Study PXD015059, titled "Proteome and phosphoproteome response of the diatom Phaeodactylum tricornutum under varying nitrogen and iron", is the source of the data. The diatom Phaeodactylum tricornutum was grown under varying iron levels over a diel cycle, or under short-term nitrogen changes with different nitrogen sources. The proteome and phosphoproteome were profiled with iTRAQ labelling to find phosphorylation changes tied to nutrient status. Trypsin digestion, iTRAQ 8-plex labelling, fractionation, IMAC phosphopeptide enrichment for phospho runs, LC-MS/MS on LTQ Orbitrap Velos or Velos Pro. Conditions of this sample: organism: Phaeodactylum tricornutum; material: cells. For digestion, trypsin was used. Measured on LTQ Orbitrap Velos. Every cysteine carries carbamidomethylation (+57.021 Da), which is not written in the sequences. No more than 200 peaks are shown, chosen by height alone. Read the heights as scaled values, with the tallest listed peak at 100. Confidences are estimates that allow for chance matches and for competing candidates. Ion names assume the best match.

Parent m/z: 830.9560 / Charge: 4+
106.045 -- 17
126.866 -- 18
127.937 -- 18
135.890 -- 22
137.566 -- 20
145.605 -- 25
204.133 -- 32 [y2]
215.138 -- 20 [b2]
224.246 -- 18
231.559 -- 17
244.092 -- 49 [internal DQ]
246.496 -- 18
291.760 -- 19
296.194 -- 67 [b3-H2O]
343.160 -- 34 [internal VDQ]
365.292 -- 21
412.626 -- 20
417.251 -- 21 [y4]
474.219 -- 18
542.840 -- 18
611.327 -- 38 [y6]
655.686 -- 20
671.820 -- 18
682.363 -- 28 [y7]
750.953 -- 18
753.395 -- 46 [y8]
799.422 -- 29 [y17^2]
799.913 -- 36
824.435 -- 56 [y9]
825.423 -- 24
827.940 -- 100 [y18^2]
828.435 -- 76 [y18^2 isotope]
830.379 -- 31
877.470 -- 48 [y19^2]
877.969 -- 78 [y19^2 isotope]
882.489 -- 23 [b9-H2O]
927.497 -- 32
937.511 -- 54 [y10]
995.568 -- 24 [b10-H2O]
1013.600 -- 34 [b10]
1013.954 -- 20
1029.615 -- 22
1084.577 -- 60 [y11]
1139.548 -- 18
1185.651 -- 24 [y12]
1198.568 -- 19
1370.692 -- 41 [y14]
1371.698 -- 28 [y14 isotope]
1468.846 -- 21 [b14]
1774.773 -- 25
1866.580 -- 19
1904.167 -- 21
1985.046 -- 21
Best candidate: LTVLESLSGIVDQLVVGGGIANTFIAAAGHNVGK
Estimated confidence: 90%
Could also be: nothing close
Modified residues: none; Formula: C148H246N40O46; Calculated mass: 3319.8140 Da; Error: -5.7 ppm; Intensity explained: 63%; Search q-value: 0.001